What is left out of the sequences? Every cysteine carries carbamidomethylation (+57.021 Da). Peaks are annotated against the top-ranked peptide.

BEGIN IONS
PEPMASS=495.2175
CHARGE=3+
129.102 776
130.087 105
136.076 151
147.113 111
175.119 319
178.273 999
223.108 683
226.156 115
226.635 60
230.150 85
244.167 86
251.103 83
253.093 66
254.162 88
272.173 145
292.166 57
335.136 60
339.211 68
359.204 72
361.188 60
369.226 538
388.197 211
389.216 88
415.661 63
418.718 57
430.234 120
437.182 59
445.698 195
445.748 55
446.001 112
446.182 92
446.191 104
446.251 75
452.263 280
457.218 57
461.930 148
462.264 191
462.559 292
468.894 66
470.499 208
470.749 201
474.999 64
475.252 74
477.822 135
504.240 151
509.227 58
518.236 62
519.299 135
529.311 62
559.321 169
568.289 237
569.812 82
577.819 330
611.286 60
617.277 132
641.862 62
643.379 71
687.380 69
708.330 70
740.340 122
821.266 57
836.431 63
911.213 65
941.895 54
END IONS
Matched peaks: 175.119 y1 +R | 272.173 y2 +P | 369.226 y3 +P | 388.197 y6^2 +PKT(+79.97) | 617.277 y9^2 +KYS(+79.97) | 251.103 b2 +SY | 254.162 y2-H2O | 452.263 y4-H3PO4 | 226.635 y4-H3PO4^2 | 339.211 y6-H3PO4^2 | 504.240 y8-H3PO4^2 | 568.289 y9-H3PO4^2 | 361.188 b3-H2O | 611.286 b5-H3PO4 | 708.330 b6-H3PO4 | 836.431 b7-H3PO4 | 418.718 b7-H3PO4^2 | 509.227 b8-H3PO4^2 | 223.108 a2 | 462.559 precursor-H3PO4^3 | 136.076 Imm-Y
Likeliest peptide: SYKYS(+79.97)PKT(+79.97)PPR - 99%
Modifications: phosphorylation on S5 and phosphorylation on T8
Monoisotopic mass: 1482.6309 Da
Explained intensity: 39%
Precursor neutral mass: 1482.631 Da

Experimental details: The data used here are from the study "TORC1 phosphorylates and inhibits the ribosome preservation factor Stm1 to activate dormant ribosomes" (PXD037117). Species listed for the study: Saccharomyces cerevisiae and Homo sapiens. Conditions of this sample: extract: phosphopeptides (Fe(III)-IMAC enrichment). Tandem mass spectra were obtained on Orbitrap Fusion Lumos.